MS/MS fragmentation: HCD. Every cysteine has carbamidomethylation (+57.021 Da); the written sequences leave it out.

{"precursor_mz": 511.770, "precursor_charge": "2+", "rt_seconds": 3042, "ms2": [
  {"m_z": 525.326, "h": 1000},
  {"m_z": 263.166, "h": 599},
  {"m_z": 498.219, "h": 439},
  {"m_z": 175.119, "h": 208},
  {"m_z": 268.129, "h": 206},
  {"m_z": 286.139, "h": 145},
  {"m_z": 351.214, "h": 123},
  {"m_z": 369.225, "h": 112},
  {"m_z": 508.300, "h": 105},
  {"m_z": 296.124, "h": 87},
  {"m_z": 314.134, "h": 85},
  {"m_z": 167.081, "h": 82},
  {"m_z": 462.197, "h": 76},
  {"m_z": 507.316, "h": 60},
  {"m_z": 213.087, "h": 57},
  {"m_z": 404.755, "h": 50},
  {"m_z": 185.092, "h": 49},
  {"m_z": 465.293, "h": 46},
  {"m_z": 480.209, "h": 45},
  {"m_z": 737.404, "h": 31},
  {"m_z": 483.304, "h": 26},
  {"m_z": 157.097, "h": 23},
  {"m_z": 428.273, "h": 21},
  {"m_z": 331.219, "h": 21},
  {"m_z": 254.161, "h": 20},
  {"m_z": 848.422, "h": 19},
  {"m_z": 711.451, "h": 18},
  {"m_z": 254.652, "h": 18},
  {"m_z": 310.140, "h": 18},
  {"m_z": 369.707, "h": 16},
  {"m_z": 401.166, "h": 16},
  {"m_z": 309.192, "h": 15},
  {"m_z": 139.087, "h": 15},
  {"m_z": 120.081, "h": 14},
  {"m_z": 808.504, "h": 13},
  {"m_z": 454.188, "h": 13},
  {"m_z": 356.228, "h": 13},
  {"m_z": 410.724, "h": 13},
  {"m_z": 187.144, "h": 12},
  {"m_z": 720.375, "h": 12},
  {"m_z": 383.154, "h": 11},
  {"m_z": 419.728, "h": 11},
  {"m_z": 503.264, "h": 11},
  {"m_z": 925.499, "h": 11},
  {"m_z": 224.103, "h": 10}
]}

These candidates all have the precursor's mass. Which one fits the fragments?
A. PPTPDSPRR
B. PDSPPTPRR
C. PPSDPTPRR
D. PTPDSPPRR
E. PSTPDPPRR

Which one? E, PSTPDPPRR.

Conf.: 90%
Ions assigned:
157.10: a2
167.08: b2-H2O
175.12: y1
185.09: b2
213.09: int PD
254.16: int PR
254.65: y4-NH3²⁺
263.17: y4²⁺
268.13: b3-H2O
286.14: b3
296.12: int TPD-H2O
310.14: int PDP
314.13: int TPD
331.22: y2
351.21: int PPR
401.17: int STPD
410.72: y7-H2O²⁺
419.73: y7²⁺
428.27: y3
480.21: b5-H2O
498.22: b5
503.26: precursor-NH3²⁺
507.32: y4-H2O
508.30: y4-NH3
525.33: y4
720.38: y6-NH3
737.40: y6
848.42: b8